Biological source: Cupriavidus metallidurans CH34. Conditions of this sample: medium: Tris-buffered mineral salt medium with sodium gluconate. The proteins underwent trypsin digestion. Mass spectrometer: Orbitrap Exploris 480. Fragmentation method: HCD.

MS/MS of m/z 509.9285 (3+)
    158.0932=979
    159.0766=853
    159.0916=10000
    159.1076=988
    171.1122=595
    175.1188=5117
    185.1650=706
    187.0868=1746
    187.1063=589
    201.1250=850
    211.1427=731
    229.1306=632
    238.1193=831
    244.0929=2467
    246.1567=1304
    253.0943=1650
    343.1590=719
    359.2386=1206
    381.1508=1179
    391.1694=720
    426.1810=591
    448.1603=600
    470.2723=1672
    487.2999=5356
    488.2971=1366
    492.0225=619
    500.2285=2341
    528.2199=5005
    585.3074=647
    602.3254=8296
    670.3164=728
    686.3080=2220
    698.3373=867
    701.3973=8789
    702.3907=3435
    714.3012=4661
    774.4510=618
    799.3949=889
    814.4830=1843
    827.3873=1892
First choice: HN[Deamidated]AGFWLVDQLAR
Estimated confidence: 0.98
Modifications: deamidation on N2
Elemental formula: C70H102N20O19
Calculated monoisotopic mass: 1526.7630 Da
Precursor mass error: +0.4 ppm
Backbone bonds with an ion: 10 of 12
From protein: Peptidyl-tRNA hydrolase (pth, Q1LRQ3)
Annotation: y1-17 158.0932; immonium W 159.0916; y1 175.1188; y2-17 229.1306; DQ internal 244.0929; y2 246.1567; b2 253.0943; y3 359.2386; b4 381.1508; y4-17 470.2723; y4 487.2999; a5 500.2285; b5 528.2199; y5-17 585.3074; y5 602.3254; a6 686.3080; y6 701.3973; b6 714.3012; a7 799.3949; y7 814.4830; b7 827.3873